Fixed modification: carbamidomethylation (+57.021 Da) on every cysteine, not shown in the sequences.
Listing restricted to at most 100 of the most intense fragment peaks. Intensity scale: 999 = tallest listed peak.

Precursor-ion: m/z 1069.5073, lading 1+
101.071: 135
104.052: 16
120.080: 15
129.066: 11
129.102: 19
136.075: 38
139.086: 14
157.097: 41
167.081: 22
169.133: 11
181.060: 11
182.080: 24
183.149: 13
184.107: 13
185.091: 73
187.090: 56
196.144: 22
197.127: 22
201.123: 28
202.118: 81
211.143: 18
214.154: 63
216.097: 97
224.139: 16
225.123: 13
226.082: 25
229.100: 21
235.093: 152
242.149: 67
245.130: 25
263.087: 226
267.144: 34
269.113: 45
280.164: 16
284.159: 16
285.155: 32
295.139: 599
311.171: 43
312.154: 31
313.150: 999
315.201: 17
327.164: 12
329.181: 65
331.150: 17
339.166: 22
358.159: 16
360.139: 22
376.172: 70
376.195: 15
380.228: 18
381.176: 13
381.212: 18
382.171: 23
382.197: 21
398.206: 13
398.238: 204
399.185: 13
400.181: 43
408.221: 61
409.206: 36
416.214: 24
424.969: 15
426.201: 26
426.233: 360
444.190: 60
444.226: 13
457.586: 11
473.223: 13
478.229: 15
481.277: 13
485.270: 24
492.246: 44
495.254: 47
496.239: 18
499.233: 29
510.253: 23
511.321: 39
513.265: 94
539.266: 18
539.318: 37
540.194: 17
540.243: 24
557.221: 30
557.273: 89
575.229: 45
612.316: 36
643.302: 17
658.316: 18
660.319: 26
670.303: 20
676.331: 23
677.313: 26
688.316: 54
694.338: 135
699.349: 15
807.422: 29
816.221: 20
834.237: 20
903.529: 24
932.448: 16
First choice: MMIPSQISY
Match probability: 0.99
Mods: none; Formula: C47H76N10O14S2; Calculated monoisotopic mass: 1068.4984 Da; Matched intensity: 20%; Bonds covered: 7 of 8; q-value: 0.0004; Measured neutral mass: 1068.500 Da; Residues whose order the peaks leave open: none
What each peak is: {"imm Q": 101.071, "imm M": 104.052, "imm Y": 136.075, "y1": 182.080, "a2": 235.093, "b2": 263.087, "y2": 269.113, "b3": 376.172, "y3": 382.197, "b4": 473.223, "y4-H2O": 492.246, "y4": 510.253, "a6": 660.319, "b6-H2O": 670.303, "y6-H2O": 676.331, "y6-NH3": 677.313, "b6": 688.316, "y6": 694.338, "y7": 807.422}

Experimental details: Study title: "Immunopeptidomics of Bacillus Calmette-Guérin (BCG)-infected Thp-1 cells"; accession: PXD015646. Experimental condition: organism: Homo sapiens infected with Mycobacterium bovis BCG; strain: THP-1; material: macrophage-like cells (PMA-differentiated); treatment: infection with BCG-GFP; extract: HLA class I-bound peptides (W6/32 immunoprecipitation); fraction: pooled odd HPLC fractions. No digest: the peptides were measured without adding a protease. Which instrument? Orbitrap Fusion Lumos.